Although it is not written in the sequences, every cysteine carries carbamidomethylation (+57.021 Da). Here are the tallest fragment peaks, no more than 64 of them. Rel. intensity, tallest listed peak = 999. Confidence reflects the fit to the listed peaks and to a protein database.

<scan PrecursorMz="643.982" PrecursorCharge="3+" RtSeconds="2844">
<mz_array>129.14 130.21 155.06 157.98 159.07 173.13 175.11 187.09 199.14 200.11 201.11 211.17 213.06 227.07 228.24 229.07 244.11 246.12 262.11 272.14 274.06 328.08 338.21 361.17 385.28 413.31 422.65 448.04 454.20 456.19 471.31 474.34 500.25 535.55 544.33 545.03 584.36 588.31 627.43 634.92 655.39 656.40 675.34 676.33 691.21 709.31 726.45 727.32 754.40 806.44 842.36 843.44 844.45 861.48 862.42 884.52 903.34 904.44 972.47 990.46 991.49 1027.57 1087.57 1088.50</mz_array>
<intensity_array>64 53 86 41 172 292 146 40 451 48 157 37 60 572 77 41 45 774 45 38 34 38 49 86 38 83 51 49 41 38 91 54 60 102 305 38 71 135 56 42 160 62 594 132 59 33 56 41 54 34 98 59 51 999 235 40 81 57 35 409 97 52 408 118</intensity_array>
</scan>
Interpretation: RAQDLAVSADPDAATWDK
Chance of being right: 0.99
Not ruled out: none in contention
Mods: none; Formula: C82H128N24O30; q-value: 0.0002; Protein: Acyl-coenzyme A thioesterase THEM4 (MSMEG_0760, A0QQH8); Residues: 44-61
Fragment matches: 159.07 immonium W; 211.17 b2-NH3; 244.11 y2-H2O; 262.11 y2; 338.21 b3-H2O; 454.20 b4-NH3; 471.31 b4; 584.36 b5; 655.39 b6; 656.40 b6 iso1; 754.40 b7; 806.44 y7; 903.34 y8; 904.44 y8 iso1; 1027.57 b10

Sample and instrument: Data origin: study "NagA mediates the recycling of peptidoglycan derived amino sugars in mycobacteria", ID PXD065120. This one is from Mycolicibacterium smegmatis. Whole-cell proteomics of Mycobacterium smegmatis wild type and a nagA deletion mutant grown in 7H9 medium to mid-exponential phase. The study asks how loss of the GlcNAc-6-P deacetylase NagA changes cell wall related protein abundance. Experimental condition: material: whole cells; medium: Middlebrook 7H9; time: mid-exponential phase (OD600 0.8); genotype: nagA deletion mutant. The peptides come from proteins digested with trypsin. Tandem mass spectra were obtained on Orbitrap Fusion. Expect fragment mass errors of up to 0.5 m/z.